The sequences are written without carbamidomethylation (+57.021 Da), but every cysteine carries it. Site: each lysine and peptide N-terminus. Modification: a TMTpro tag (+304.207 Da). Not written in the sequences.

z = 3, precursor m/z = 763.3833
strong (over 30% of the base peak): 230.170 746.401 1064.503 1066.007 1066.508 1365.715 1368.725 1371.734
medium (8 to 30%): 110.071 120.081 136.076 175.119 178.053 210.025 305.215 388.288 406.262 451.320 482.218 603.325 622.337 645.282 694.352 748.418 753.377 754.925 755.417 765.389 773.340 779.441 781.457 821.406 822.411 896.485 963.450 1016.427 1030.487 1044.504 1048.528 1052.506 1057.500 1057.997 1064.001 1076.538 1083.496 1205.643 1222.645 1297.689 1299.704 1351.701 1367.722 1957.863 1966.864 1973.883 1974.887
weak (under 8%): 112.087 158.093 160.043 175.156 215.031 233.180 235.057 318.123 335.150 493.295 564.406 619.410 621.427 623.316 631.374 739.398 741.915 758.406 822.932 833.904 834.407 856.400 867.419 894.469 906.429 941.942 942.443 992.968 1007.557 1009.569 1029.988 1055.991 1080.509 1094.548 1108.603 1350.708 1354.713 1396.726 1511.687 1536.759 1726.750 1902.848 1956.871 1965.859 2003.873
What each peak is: 175.119 (y(1) +R), 335.150 (y(2) +C), 482.218 (y(3) +F), 645.282 (y(4) +Y), 773.340 (y(5) +Q), 1205.643 (y(6) +K), 603.325 (y(6)++), 833.904 (y(10)++), 941.942 (y(12)++ +SE), 406.262 (b(1) +T), 493.295 (b(2) +S), 622.337 (b(3) +E), 753.377 (b(4) +M), 867.419 (b(5) +N), 1083.496 (b(7) +TD), 758.406 (b(8)++ +K), 158.093 (y(1)-NH3), 318.123 (y(2)-NH3), 112.087 (immonium R-NH3), 120.081 (immonium F), 136.076 (immonium Y), 305.215 (cleaved tag), 834.407 (y(10)++ 13C), 942.443 (y(12)++ 13C)
Top hit: TSEMNTDKQYFCR (prob. 99%)
Modified residues: only the fixed ones
Chemical formula: C85[13C]14H156N22[15N]4O31S2
Precursor mass error: +2.5 ppm
Backbone bonds with an ion: 11 of 12
Organism: Mus musculus
Observed mass: 2287.128 Da

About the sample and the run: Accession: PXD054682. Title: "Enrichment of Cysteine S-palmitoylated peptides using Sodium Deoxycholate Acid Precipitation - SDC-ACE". Species listed for the study: Acyrthosiphon pisum and Mus musculus. Conditions of this sample: material: tissue membrane protein fraction (pooled TMT mix of six tissues); tmt channels: kidney, heart, brain, liver, brown adipose tissue, white adipose tissue (2 replicates each), tissue mixture; extract: SDC-ACE enriched de-palmitoylated peptides; method: TMTpro labelling, high pH RP fractionation, Orbitrap Exploris 480, HCD; fraction: high pH fraction 05. Enzyme: trypsin. Fragmentation was done with HCD.